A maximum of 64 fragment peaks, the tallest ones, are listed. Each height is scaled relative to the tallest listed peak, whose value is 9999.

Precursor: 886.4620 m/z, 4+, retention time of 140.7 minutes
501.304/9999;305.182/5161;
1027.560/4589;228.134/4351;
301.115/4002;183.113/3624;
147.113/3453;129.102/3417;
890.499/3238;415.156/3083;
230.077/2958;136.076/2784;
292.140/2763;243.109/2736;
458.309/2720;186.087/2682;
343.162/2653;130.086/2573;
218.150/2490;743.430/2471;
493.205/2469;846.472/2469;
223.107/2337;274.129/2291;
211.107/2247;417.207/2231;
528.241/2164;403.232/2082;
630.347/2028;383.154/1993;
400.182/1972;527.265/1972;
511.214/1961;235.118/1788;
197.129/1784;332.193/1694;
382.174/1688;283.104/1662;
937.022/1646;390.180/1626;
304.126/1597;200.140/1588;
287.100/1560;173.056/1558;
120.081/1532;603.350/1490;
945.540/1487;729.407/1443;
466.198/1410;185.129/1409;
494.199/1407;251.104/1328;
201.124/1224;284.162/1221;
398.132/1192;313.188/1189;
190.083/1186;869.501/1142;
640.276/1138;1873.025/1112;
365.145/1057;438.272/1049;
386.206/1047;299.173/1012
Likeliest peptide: LNDGQISYNQFVGPHPAGLVGTHIHFLEPVSAK
Match confidence: probable, 90%
PTMs: none
Formula: C162H244N44O46
Theoretical neutral mass: 3541.8106 Da
Mass error: +2.3 ppm
Explained intensity: 76%
Bonds covered: 13 of 32
Protein's organism: Proteus mirabilis
Order not shown by the fragments: L1-N2, I6-H15, P16-I24, P29-V30
Peak identities: imm F at 120.081, y1-H2O at 129.102, y1-NH3 at 130.086, imm Y at 136.076, y1 at 147.113, DG internal at 173.056, GQ internal at 186.087, PV internal at 197.129, a2 at 200.140, y2-NH3 at 201.124, b2-NH3 at 211.107, y2 at 218.150, SY-CO internal at 223.107, b2 at 228.134, ND internal at 230.077, PH internal at 235.118, NQ internal at 243.109, SY internal at 251.104, PVS internal at 284.162, NDG internal at 287.100, GPH internal at 292.140, GQI internal at 299.173, DGQ internal at 301.115, y3 at 305.182, b3 at 343.162, SYN internal at 365.145, b4-H2O at 382.174, b4-NH3 at 383.154, GQIS internal at 386.206, NQF internal at 390.180, b4 at 400.182, NDGQ internal at 415.156, PAGLV internal at 438.272, SYNQ internal at 493.205, y5 at 501.304, b5-NH3 at 511.214, HFLE internal at 527.265, b5 at 528.241, y6 at 630.347, y7 at 743.430, y8 at 890.499, y18^2 at 937.022, y9 at 1027.560, y18 at 1873.025
Likely also present: IAQFNVVSEAHNEGTIVSVSDGIIR (3+), giving b2 at 185.129, b3 at 313.188, y4 at 458.309, y8 at 846.472, y9 at 945.540

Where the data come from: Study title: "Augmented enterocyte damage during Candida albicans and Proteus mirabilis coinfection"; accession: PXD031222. The study covers Candida albicans and Proteus mirabilis HI4320. Sample conditions: strain: HI4320; medium: KBM cell culture medium; treatment: none (unconditioned medium); time: 5 h. The proteins were cleaved with trypsin. Measured on Q Exactive HF.